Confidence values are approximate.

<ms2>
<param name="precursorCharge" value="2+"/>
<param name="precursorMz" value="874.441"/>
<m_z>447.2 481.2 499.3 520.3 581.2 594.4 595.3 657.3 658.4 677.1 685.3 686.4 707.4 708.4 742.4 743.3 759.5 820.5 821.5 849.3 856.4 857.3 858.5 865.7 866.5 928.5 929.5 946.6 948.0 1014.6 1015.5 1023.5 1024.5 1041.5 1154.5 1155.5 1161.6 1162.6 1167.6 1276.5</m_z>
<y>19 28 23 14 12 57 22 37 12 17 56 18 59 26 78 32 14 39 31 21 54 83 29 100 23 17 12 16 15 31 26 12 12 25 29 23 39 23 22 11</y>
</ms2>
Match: ETLQDFH[Carbamidomethyl]LIFSNAR
Probability correct: 0.90
Modifications: carbamidomethylation on H7 | Elemental formula: C78H118N22O24 | Monoisotopic mass: 1746.8689 Da | Bonds covered: 8 of 13 | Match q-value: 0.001 | From protein: Transcription regulatory protein SNF2 (SNF2, P22082) | Position in protein: 1615-1628 | Taxon: Saccharomyces cerevisiae | Order not shown by the fragments: E1-T2, L3-Q4, S11-R14
Fragment matches:
447.2	y4
594.4	y5
595.3	y5 M+1
707.4	y6
708.4	y6 M+1
759.5	y12++
820.5	y7
865.7	p-H2O++
928.5	b7
929.5	b7 M+1
1014.6	y8
1015.5	y8 M+1
1023.5	b8-H2O
1024.5	b8-NH3
1041.5	b8
1154.5	b9
1155.5	b9 M+1
1161.6	y9
1162.6	y9 M+1
1276.5	y10

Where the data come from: The sample was taken from Saccharomyces cerevisiae. Sample details: material: Snf2-GFP affinity purification; extract: GFP nanobody pull-down, in-gel trypsin digest. Protein cleavage by trypsin. MS instrument: Orbitrap Fusion. MS2 resolution: low (0.5 m/z tolerance).